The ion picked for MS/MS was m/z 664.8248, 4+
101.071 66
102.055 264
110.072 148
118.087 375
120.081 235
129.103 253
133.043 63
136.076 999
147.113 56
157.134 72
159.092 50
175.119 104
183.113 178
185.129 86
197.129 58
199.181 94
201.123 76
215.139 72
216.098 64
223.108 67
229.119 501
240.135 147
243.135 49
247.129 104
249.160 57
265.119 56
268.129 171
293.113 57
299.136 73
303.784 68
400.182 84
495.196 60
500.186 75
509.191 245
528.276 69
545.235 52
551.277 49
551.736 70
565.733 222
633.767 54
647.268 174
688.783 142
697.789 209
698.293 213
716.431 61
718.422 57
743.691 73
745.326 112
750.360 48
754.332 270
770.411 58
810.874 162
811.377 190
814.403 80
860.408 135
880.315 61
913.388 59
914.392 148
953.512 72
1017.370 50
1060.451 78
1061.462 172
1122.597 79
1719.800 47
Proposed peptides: {"C[Carbamidomethyl]KDDEMTHLYTLIVKPSNTYEV": "fairly high"}
Mods: carbamidomethylation on C1
Formula: C116H182N28O39S2
Calculated monoisotopic mass: 2655.2560 Da
Precursor mass error: +5.3 ppm
Matched intensity: 62%
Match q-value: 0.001
Protein match: Calreticulin (LOC116307343, A0A6P8J0L6)
Precursor neutral mass: 2655.270 Da
Termini: one end was not made by the enzyme
Order not shown by the fragments: C1-T7, K15-Y20
Identified fragments:
* 136.076 = immonium Y
* 229.119 = y2-H2O
* 118.087 = y1
* 754.332 = b12^2+
* 102.055 = immonium E
* 509.191 = b8^2+
* 565.733 = b9^2+
* 698.293 = b11^2+ iso1
* 697.789 = b11^2+
* 811.377 = b13^2+ iso1
* 647.268 = b10^2+
* 810.874 = b13^2+
* 110.072 = immonium H
* 688.783 = b11-H2O^2+
* 860.408 = b14^2+
* 745.326 = b12-H2O^2+
* 247.129 = y2
* 400.182 = internal PSNT
* 500.186 = b8-H2O^2+
* 299.136 = internal PSN
* 215.139 = internal TL
* 216.098 = internal NT
* 133.043 = a1
* 880.315 = b7
* 197.129 = internal TL-H2O
* 293.113 = internal YE
* 265.119 = internal YT
* 1017.370 = b8
* 1719.800 = b14

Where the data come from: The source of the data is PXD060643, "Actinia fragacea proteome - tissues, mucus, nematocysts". The biological material was derived from Actinia fragacea. Conditions of this sample: extract: SDT buffer protein extract, trypsin digest. Protease used: trypsin. Instrument: Q Exactive HF; fragmentation: HCD.